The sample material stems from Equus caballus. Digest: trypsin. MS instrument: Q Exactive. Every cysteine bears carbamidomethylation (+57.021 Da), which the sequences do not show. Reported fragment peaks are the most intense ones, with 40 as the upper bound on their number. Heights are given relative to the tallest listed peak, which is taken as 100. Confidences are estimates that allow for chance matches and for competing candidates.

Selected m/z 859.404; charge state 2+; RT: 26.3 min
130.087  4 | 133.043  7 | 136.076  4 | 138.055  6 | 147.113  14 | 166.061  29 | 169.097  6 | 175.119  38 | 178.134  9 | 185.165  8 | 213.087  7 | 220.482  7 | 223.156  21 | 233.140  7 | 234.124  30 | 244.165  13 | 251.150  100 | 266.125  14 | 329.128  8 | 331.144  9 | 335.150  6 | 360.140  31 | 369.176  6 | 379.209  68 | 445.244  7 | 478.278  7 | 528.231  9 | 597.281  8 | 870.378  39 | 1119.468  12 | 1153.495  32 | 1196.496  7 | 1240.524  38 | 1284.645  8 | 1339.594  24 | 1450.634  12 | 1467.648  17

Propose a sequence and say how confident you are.
* LHQVSPADSGEYVCR 0.99

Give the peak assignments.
{"133.043": "Imm-C(cam)", "136.076": "Imm-Y", "169.097": "internal PA", "175.119": "y(1)", "223.156": "a(2)", "233.140": "b(2)-H2O", "251.150": "b(2)", "266.125": "internal HQ", "335.150": "y(2)", "379.209": "b(3)", "478.278": "b(4)", "597.281": "y(4)", "870.378": "y(7)", "1153.495": "y(10)", "1240.524": "y(11)", "1339.594": "y(12)", "1450.634": "y(13)-NH3", "1467.648": "y(13)"}

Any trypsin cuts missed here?
None were missed.